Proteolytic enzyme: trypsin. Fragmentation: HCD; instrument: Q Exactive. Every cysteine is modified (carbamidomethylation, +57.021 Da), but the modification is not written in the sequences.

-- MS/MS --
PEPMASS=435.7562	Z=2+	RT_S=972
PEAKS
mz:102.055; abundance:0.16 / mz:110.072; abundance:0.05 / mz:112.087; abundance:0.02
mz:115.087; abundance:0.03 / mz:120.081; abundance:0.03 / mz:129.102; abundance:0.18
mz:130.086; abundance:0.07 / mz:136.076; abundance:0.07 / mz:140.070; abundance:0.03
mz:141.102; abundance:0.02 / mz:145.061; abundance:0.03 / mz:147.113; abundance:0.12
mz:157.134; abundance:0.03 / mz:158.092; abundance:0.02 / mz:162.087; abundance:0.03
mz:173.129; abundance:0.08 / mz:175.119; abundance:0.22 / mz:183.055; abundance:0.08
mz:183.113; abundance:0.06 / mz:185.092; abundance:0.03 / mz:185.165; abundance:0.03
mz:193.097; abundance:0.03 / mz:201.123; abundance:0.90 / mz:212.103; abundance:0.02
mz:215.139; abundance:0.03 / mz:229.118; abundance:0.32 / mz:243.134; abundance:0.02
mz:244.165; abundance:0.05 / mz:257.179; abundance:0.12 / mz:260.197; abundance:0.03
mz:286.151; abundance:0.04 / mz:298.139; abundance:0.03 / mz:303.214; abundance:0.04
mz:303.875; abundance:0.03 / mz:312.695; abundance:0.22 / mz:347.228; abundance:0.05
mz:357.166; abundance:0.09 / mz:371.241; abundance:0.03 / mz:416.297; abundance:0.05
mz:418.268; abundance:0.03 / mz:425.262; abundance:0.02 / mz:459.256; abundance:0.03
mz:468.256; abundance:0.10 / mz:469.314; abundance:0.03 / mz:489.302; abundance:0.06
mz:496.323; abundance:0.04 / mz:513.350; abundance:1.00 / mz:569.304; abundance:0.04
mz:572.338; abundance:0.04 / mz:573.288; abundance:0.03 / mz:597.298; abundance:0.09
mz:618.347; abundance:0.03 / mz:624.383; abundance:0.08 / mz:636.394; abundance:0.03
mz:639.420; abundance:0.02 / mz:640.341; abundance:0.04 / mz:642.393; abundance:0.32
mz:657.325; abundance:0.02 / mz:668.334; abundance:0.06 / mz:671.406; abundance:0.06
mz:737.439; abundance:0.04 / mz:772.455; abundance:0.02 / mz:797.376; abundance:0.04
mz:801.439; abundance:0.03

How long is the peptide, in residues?
7 residues.

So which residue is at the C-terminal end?
Arginine, i.e. R.

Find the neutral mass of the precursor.
(m/z − 1.00728) × 2 = 869.498 Da.

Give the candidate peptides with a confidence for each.
DLEPLKR
Posterior probability: 0.95

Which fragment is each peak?
175.119 = y1, 303.214 = y2, 416.297 = y3, 513.350 = y4, 257.179 = y4^2, 642.393 = y5, 229.118 = b2, 158.092 = y1-NH3, 496.323 = y4-NH3, 624.383 = y5-H2O, 312.695 = y5-H2O^2, 201.123 = a2, 215.139 = int(LE-CO), 243.134 = int(LE), 102.055 = immonium E, 112.087 = immonium R-NH3
Probably co-isolated: ETVREAEAASIK [z=3] - 147.113 = y1, 260.197 = y2, 347.228 = y3, 418.268 = y4, 489.302 = y5, 618.347 = y6